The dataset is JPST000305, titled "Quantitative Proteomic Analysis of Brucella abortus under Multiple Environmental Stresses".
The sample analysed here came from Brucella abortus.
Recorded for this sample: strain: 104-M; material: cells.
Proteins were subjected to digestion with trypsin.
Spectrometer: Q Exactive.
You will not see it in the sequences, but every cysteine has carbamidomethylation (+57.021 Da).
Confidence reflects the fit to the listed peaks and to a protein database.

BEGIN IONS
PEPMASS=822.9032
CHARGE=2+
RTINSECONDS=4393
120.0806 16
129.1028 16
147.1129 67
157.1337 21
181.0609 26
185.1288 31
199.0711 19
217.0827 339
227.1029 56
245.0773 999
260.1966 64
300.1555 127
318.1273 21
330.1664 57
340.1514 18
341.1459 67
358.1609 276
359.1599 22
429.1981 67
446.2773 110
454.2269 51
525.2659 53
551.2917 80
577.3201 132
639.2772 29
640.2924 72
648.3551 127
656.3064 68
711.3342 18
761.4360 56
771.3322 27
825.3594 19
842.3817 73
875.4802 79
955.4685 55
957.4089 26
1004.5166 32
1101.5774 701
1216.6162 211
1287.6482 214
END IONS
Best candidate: DEIADPENLAMWLK, probability 0.99
PTMs: none
Calculated mass: 1643.7865 Da
Explained intensity: 86%
Protein: Fumarylacetoacetate hydrolase family protein (BruAb1_0239, Q57FD8)
Species: Brucella abortus
Measured neutral mass: 1643.792 Da
Ion assignments:
m/z 129.10: y1-H2O
m/z 147.11: y1
m/z 157.13: int IA-CO
m/z 185.13: int IA
m/z 217.08: a2
m/z 227.10: int PE
m/z 245.08: b2
m/z 260.20: y2
m/z 300.16: int IAD
m/z 318.13: int MW
m/z 330.17: a3
m/z 340.15: b3-H2O
m/z 341.15: int PEN
m/z 358.16: b3
m/z 429.20: b4
m/z 446.28: y3
m/z 454.23: int PENL
m/z 525.27: int PENLA
m/z 551.29: y9 2+
m/z 577.32: y4
m/z 648.36: y5
m/z 656.31: int PENLAM
m/z 761.44: y6
m/z 875.48: y7
m/z 1004.52: y8
m/z 1101.58: y9
m/z 1287.65: y11